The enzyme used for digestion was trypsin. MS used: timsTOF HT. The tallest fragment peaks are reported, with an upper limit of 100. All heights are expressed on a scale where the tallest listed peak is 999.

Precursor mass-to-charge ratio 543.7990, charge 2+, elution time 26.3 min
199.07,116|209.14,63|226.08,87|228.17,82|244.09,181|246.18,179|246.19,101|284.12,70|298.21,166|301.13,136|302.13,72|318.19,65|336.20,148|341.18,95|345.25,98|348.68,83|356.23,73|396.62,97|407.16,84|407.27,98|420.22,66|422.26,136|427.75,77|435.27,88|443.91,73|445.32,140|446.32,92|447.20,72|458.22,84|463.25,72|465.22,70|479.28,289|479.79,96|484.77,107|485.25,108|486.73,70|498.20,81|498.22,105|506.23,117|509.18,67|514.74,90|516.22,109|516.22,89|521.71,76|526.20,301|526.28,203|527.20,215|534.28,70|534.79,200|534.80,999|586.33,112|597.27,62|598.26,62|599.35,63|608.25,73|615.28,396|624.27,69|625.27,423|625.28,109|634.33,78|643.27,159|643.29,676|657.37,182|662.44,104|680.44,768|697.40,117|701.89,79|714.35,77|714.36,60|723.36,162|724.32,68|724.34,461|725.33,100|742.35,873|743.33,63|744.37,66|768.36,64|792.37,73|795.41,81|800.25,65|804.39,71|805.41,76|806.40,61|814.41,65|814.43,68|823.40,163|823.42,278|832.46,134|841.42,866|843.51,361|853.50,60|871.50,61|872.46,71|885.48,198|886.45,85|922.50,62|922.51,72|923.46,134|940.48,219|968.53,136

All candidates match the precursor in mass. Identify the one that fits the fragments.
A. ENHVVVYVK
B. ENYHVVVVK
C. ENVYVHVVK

Answer: B

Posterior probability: 99%
Fragment matches: 534.80 = p-H2O^2, 742.35 = b(6), 841.42 = b(7), 680.44 = y(6), 643.29 = b(5), 724.34 = b(6)-H2O, 625.27 = b(5)-H2O, 843.51 = y(7), 526.20 = b(4)-H2O, 479.28 = y(8)^2, 940.48 = b(8), 527.20 = b(4)-NH3, 244.09 = b(2), 246.18 = y(2), 823.40 = b(7)-H2O, 422.26 = y(7)^2, 923.46 = b(8)-NH3, 725.33 = b(6)-NH3, 345.25 = y(3), 435.27 = int(HVVV), 226.08 = b(2)-H2O, 407.16 = b(3), 228.17 = y(2)-H2O, 714.35 = a(6)